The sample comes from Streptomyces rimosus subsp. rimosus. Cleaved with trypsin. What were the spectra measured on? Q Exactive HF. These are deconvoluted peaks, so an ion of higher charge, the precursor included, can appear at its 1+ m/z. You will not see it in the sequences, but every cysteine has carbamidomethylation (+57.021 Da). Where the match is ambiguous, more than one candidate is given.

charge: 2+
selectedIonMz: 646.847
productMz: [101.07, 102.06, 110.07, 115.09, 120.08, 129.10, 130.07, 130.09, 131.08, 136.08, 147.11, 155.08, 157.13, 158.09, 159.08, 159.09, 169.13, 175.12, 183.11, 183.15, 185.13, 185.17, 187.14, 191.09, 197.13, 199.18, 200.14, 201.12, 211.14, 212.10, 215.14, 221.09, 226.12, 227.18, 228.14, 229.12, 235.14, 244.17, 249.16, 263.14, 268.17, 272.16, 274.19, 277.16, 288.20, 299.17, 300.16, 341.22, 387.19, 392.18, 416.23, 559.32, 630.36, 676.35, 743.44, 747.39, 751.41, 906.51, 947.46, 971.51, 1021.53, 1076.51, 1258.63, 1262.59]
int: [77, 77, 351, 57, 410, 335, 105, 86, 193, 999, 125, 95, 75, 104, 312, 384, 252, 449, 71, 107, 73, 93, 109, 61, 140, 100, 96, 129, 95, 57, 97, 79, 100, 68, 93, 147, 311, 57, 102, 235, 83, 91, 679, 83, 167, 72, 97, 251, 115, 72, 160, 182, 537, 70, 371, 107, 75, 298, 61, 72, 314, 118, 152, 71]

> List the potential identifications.
SALDYLAAVDVR
Probability: 99%

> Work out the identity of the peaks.
mz,ion
131.08,a2
136.08,immonium Y
157.13,internal-AL-CO
158.09,y1-NH3
159.08,b2
175.12,y1
185.13,internal-AL
201.12,internal-LD-CO
229.12,internal-LD
244.17,a3
249.16,internal-YL-CO
272.16,b3
274.19,y2
277.16,internal-YL
300.16,internal-ALD
387.19,b4
392.18,internal-LDY
559.32,y5
630.36,y6
743.44,y7
906.51,y8
1021.53,y9

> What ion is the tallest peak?
That's immonium Y at m/z 136.08, in other words the immonium ion of tyrosine.